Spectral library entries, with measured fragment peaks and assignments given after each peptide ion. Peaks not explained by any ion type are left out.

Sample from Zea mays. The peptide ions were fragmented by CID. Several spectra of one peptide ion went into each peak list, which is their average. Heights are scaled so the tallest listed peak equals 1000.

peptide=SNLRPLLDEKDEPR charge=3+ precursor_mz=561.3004
[272.165 178] (y2)
[358.155 174] (internal LDE)
[378.181 206] (y6-18^2+)
[401.210 494] (y3)
[471.260 398] (b4)
[516.233 1000] (y4)
[555.290 210] (precursor-18^3+)
[644.327 272] (y5)
[653.397 199] (a6)
[681.394 477] (b6)
[705.855 374] (b12^2+)
[740.898 238] (y12^2+)
[766.485 300] (a7)
[773.371 442] (y6)
[794.476 408] (b7)
[888.396 508] (y7)
[909.504 812] (b8)
[1038.556 295] (b9)
Posterior probability: 99%